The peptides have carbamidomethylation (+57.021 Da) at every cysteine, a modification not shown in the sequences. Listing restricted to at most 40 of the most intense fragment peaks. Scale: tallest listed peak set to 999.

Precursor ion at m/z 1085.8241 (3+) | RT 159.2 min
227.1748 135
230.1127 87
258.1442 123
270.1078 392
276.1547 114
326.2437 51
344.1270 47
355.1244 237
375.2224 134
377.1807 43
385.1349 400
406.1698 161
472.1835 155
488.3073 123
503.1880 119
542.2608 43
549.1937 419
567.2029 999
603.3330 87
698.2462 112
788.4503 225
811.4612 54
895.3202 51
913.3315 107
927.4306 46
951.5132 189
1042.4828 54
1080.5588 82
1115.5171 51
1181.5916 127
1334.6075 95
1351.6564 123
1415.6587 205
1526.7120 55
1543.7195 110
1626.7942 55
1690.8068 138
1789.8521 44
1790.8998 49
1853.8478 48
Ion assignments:
276.1547 y2
375.2224 y3
488.3073 y4
603.3330 y5
788.4503 y7
951.5132 y8
1080.5588 y9
1181.5916 y10
1415.6587 y12
1543.7195 y13
1690.8068 y14
1853.8478 y15
927.4306 y15^2
1115.5171 y18^2
355.1244 b4
567.2029 b6
698.2462 b7
913.3315 b9
258.1442 y2-18
1526.7120 y13-17
1626.7942 y14-64
1789.8521 y15-64
549.1937 b6-18
895.3202 b9-18
270.1078 a3
230.1127 TQ internal
344.1270 PDM internal
377.1807 FTQ internal
385.1349 DGPD internal
472.1835 PDMQ internal
Peptide: (pyro)-QADGPDMQSLFTQYFQSM(ox)TEYGKDLVEK [99%]
PTMs: cyclisation to pyroglutamate on the N-terminus and oxidation on M18
Molecular formula: C143H211N33O50S2
Calculated mass: 3254.4424 Da
Mass error: +2.5 ppm
Share of listed intensity explained: 85%
Bond coverage: 17 of 27
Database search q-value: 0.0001
Precursor neutral mass: 3254.450 Da

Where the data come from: The peptides result from digestion with trypsin. The experiment used Q Exactive Plus as its mass spectrometer.